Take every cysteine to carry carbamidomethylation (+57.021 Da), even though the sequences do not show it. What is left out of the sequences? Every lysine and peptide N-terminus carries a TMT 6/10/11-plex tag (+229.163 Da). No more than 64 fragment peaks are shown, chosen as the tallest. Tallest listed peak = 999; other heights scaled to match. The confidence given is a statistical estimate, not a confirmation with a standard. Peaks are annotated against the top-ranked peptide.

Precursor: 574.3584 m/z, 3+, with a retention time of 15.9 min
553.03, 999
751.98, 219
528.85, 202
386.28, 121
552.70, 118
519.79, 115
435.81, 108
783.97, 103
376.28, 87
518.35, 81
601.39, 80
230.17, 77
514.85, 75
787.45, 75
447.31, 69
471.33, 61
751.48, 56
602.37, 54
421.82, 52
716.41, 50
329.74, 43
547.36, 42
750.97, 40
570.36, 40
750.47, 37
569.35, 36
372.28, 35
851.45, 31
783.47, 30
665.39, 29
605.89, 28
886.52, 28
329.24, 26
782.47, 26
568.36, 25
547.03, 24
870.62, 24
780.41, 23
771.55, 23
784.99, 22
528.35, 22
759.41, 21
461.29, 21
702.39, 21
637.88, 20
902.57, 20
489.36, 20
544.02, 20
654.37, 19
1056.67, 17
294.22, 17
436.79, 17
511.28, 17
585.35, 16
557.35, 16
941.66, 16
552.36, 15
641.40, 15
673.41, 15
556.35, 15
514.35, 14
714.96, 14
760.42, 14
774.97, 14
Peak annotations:
mz,ion
230.17,tag ion
294.22,b1++
329.74,b2++
376.28,y1
386.28,b3++
435.81,b4++
447.31,y2
471.33,b5++
518.35,y3
528.85,b6++
553.03,prec-CH4SO+++
568.36,prec-H2O+++
601.39,y4-CH4SO
602.37,b7++
637.88,b8++
665.39,y4
673.41,b9++
716.41,y5-CH4SO
771.55,b3
780.41,y5
787.45,y6-CH4SO
851.45,y6
870.62,b4
886.52,y7-CH4SO
941.66,b5
1056.67,b6
Plausible peptides:
1) KALVADM(ox)AAK, firm, 99%
Molecular formula: C68[13C]12H140N15[15N]3O20S; Calculated mass: 1720.0526 Da; Precursor mass error: +0.5 ppm; Organism: Chlamydomonas reinhardtii; Precursor neutral mass: 1720.053 Da; Order taken from the database: none

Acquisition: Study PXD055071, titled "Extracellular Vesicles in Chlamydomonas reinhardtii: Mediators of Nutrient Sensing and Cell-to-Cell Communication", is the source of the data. Organism: Chlamydomonas reinhardtii. Experimental condition: material: extracellular vesicles from culture medium. Peptides were produced with trypsin as the protease. Precursors were fragmented using HCD; instrument: Orbitrap Fusion.